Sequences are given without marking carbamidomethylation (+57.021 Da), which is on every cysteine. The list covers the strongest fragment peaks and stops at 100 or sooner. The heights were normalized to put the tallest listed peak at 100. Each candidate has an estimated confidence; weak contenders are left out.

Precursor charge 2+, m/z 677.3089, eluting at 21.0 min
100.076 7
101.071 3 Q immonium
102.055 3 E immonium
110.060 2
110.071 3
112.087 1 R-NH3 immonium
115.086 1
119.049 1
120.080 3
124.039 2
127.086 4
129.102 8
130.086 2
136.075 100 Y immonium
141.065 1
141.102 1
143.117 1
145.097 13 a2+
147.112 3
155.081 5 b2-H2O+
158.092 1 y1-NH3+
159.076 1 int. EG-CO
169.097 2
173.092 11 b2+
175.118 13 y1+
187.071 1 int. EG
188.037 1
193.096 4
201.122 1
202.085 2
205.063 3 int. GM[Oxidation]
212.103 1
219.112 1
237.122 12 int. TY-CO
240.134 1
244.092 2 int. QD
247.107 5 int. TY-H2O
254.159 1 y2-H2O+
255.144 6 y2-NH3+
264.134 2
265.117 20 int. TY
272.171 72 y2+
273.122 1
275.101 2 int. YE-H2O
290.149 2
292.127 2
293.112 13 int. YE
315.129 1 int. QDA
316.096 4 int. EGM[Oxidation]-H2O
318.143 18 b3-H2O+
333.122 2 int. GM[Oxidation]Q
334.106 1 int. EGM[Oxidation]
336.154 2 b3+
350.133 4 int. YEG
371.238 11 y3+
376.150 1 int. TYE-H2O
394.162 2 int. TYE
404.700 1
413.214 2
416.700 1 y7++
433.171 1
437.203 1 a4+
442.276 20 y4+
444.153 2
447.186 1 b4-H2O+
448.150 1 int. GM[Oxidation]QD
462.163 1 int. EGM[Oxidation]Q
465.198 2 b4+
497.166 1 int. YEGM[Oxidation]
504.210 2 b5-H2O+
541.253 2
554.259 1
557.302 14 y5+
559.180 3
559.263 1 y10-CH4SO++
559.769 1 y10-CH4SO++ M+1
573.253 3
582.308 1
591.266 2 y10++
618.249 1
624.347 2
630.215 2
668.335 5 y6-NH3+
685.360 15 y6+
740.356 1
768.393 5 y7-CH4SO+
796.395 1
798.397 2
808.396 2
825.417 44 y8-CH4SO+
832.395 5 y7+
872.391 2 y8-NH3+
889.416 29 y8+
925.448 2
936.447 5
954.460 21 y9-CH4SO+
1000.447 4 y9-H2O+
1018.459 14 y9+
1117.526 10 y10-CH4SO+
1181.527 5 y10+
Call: ATYEGM[Oxidation]QDAVPR
Confidence in the match: confident, 99%
Bond coverage: 10 of 11
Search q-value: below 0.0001
Species: Phaeodactylum tricornutum

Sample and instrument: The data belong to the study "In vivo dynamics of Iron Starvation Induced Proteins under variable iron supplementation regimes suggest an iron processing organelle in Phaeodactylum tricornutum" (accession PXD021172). Organism(s): Phaeodactylum tricornutum. Sample conditions: material: cells. Cleaved with trypsin. Measured on Q Exactive Plus.